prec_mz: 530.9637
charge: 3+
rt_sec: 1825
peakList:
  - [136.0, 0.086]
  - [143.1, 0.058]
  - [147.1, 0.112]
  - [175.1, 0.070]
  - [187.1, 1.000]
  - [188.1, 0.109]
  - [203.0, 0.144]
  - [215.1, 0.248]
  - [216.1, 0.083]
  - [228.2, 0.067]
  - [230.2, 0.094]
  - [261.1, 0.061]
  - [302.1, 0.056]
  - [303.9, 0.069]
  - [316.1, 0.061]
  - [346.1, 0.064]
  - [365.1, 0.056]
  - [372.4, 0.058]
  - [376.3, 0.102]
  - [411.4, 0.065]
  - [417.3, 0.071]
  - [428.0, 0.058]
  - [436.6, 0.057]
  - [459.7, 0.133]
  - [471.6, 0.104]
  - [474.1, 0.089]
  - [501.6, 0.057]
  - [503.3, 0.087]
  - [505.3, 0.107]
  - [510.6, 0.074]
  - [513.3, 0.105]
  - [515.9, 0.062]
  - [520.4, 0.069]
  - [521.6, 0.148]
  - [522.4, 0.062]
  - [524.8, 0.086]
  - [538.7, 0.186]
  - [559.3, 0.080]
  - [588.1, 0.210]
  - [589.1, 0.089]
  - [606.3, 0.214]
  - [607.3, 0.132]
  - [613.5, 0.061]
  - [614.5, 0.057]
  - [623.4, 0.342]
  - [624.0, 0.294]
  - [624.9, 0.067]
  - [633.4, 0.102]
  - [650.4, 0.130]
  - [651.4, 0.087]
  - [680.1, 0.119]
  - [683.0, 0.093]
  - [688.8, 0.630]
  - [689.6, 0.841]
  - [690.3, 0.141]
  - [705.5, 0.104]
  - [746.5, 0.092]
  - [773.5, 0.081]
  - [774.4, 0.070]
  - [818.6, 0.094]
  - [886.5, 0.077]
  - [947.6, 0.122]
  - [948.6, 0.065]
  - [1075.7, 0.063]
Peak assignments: 147.1 y1 | 376.3 y3 | 505.3 y4 | 606.3 y5 | 303.9 y5++ | 705.5 y6 | 818.6 y7 | 947.6 y8 | 1075.7 y9 | 538.7 y9++ | 588.1 y10++ | 623.4 y11++ | 688.8 y12++ | 459.7 y12+++ | 215.1 b2 | 346.1 b3 | 417.3 b4 | 773.5 b7 | 886.5 b8 | 680.1 y12-H2O++ | 187.1 a2 | 948.6 y8 isotope
Sequence: DVMAVKELVTETKK (confidence 99%)
Modifications: none | Molecular formula: C69H123N17O23S | Bonds covered: 11 of 13 | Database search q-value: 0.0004 | Observed mass: 1589.869 Da | Residues whose order the peaks leave open: D1-V2, T12-K13

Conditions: Experimental condition: organism: Ruminiclostridium cellulolyticum + Desulfovibrio vulgaris + Methanospirillum hungatei + Methanosaeta concilii; strain: H10 + Hildenborough + JF-1 + GP6; material: cells (quad-culture cell pellet); medium: modified VM medium with 10 g/L cellulose. The digestion used trypsin. For these measurements the instrument was LTQ Orbitrap Elite and fragmentation was done by HCD. MS2 resolution: low (0.5 m/z tolerance).